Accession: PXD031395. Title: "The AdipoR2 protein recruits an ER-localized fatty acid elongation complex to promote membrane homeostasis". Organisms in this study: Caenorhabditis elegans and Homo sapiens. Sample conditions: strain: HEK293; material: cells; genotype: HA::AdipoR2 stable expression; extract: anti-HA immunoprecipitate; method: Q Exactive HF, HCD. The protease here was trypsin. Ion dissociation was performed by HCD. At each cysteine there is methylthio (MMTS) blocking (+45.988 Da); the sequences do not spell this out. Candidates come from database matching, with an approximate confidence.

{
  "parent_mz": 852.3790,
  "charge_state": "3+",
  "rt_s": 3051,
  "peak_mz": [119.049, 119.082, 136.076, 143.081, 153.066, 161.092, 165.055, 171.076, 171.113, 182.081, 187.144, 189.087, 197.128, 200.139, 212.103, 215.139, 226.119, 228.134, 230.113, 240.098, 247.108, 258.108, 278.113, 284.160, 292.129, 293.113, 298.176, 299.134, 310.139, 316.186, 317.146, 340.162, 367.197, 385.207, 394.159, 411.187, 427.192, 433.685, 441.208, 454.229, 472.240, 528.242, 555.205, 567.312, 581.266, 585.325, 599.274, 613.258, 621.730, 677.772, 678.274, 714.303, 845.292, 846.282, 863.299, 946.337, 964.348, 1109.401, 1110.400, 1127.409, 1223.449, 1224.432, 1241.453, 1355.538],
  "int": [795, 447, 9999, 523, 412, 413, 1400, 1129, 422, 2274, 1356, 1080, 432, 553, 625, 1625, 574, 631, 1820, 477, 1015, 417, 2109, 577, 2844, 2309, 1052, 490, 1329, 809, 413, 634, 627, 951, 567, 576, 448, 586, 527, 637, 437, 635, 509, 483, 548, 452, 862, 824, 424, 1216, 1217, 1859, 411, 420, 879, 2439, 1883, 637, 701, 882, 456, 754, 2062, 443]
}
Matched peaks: [(182.081, "y1 +Y"), (310.139, "y2 +Q"), (411.187, "y3 +T"), (441.208, "b4"), (528.242, "b5 +S"), (599.274, "b6 +A"), (714.303, "b7 +D"), (863.299, "b8 +C"), (964.348, "b9 +T"), (1127.409, "b10 +Y"), (1241.453, "b11 +N"), (292.129, "y2-H2O"), (293.113, "y2-NH3"), (394.159, "y3-NH3"), (581.266, "b6-H2O"), (845.292, "b8-H2O"), (946.337, "b9-H2O"), (1109.401, "b10-H2O"), (1223.449, "b11-H2O"), (1224.432, "b11-NH3"), (171.113, "a2"), (161.092, "int(ST-CO)"), (171.076, "int(ST-H2O)"), (187.144, "int(TL-CO)"), (189.087, "int(ST)"), (197.128, "int(TL-H2O)"), (200.139, "int(NL-CO)"), (212.103, "int(TQ-H2O)"), (215.139, "int(TL)"), (226.119, "int(PQ)"), (228.134, "int(NL)"), (230.113, "int(TQ)"), (278.113, "int(YN)"), (298.176, "int(TLT-H2O)"), (299.134, "int(STQ-H2O)"), (316.186, "int(TLT)"), (317.146, "int(STQ)"), (340.162, "int(PQN)"), (427.192, "int(PQNS)"), (613.258, "int(PQNSAD)"), (136.076, "imm. Y"), (1110.400, "b10-H2O isotope")]
Putative peptide: TPQNSADCTYNLSSTLTLTSTQY (95%)
Elemental formula: C106H167N27O42S2; Calculated mass: 2554.1203 Da; Precursor error: -2.0 ppm; Matched intensity: 79%; Bonds covered: 11 of 22; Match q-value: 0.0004; Termini: one end was not made by the enzyme; Order not fixed by the main ion series: T1-N4, L12-S20